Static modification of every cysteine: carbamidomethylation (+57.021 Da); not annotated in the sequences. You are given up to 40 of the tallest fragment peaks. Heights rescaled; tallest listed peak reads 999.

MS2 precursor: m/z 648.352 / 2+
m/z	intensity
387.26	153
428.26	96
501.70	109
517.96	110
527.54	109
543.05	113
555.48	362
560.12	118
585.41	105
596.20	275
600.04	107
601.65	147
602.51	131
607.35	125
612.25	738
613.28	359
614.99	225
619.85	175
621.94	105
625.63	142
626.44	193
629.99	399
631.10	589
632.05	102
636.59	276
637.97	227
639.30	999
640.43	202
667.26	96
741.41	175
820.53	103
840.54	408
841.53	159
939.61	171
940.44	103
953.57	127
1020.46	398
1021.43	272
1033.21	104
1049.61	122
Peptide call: GEGLVVEPKPDR
Reliability: near certain
Calculated monoisotopic mass: 1294.6881 Da
Backbone bonds with an ion: 6 of 11
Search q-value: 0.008
Assigned peaks:
* 387.26 = y3+
* 428.26 = a5+
* 555.48 = y10++ or b6+
* 612.25 = y5+
* 613.28 = y5+ iso1
* 619.85 = y11++
* 639.30 = precursor-H2O++
* 741.41 = y6+
* 840.54 = y7+
* 841.53 = y7+ iso1
* 939.61 = y8+
* 940.44 = y8+ iso1

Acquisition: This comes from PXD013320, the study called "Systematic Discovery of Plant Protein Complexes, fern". The sample was prepared from Ceratopteris richardii. The sample: run type: fraction series; material: frond extract; extract: native extract, size exclusion chromatography. Proteolysis was carried out with trypsin. MS/MS acquired on Orbitrap Fusion. Fragment tolerance: 0.5 m/z.